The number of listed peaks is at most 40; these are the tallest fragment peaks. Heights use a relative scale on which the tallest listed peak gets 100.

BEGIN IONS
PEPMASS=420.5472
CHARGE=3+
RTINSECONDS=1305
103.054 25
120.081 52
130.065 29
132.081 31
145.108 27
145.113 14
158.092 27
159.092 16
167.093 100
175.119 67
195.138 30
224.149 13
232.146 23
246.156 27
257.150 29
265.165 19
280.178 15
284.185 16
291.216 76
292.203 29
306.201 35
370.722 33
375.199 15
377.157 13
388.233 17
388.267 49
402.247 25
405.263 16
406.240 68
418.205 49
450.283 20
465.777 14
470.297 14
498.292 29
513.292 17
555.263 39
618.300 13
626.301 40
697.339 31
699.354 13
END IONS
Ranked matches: {"[iTRAQ4plex]-RPDEGWEAR": "very strong, 99%"}
Modifications: an iTRAQ 4-plex tag on the N-terminus
Formula: C51[13C]3H82N17[15N]O17
Error: +1.7 ppm
Cleavages seen: 6 of 8
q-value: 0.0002
Organism: Homo sapiens
Order taken from the database: R1-D3
Fragment annotation:
145.11 intact tag
158.09 y(1)-NH3
159.09 Imm-W
175.12 y(1)
246.16 y(2)
257.15 b(3)++
375.20 y(3)
513.29 b(3)
618.30 y(5)
699.35 b(5)

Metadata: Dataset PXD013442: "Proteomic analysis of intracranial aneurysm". Taxonomy: Homo sapiens. Sample conditions: material: brain vessel tissue; groups in itraq mix: control and three intracranial aneurysm subgroups (pooled). Digestion of the proteins employed trypsin. Mass spectrometer LTQ Orbitrap, fragmentation HCD.